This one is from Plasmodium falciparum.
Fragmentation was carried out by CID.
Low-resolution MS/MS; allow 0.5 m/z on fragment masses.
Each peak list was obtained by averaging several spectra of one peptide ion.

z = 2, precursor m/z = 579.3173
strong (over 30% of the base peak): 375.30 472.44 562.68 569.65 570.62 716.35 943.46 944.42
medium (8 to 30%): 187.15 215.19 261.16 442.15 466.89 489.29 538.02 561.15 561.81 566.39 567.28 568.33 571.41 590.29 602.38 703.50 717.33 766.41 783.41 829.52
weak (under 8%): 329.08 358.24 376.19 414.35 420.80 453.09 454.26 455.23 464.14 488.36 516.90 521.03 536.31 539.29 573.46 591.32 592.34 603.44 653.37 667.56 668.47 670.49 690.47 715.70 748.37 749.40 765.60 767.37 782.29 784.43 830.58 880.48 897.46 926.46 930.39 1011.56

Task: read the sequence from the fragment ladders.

Precursor (2+) at m/z 579.3173: neutral mass 1156.620 Da.

y ladder, starting at 19.018 for water plus a proton, read from the C-terminus:
y2 261.16: +242.14 = perhaps E + L/I, or K/Q + N (order unknown)
y3 375.30: +114.14 = N
y4 488.36: +113.06 = L/I
y5 602.38: +114.02 = N
y6 716.35: +113.97 = N
y7 829.52: +113.17 = L/I
y8 943.46: +113.94 = N
What remains between the final y ion and the whole peptide (MH+)? 214.17 = perhaps D + V, or L/I + T (order unknown)

b-ion ladder, read starting at the N-terminus, from a single proton (1.007):
b2 215.19: +214.18 = perhaps D + V, or L/I + T (order unknown)
b3 329.08: +113.89 = N
b4 442.15: +113.07 = L/I
b6 670.49: +228.34 = perhaps D + L/I, or E + V, or M + P, or N + N (order unknown)
b7 783.41: +112.92 = L/I
b8 897.46: +114.05 = N
b9 1011.56: +114.10 = N
Going from the last b ion to the whole peptide (MH+ minus water): 128.06 = K/Q

So far the sequence reads [214.18]NLNNLNN(K/Q), with masses in place of the unread parts. Mass does not tell L from I, so L stands for either.

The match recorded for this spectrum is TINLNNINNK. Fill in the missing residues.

TI accounts for the 214.18 gap (calc. 214.132).
The whole peptide comes to 1156.620 Da, against 1156.620 measured.

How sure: 99%
Identified fragments: [(187.15, "a(2)"), (215.19, "b(2)"), (261.16, "y(2)"), (329.08, "b(3)"), (358.24, "y(3)-NH3"), (375.30, "y(3)"), (376.19, "y(3)+i"), (414.35, "a(4)"), (442.15, "b(4)"), (472.44, "y(8)^2"), (488.36, "y(4)"), (539.29, "b(5)-NH3"), (570.62, "prec-H2O^2"), (602.38, "y(5)"), (603.44, "y(5)+i"), (653.37, "b(6)-NH3"), (670.49, "b(6)"), (716.35, "y(6)"), (717.33, "y(6)+i"), (765.60, "b(7)-H2O"), (766.41, "b(7)-NH3"), (767.37, "b(7)-NH3+i"), (783.41, "b(7)"), (784.43, "b(7)+i"), (829.52, "y(7)"), (830.58, "y(7)+i"), (880.48, "b(8)-NH3"), (897.46, "b(8)"), (926.46, "y(8)-NH3"), (943.46, "y(8)"), (944.42, "y(8)+i"), (1011.56, "b(9)")]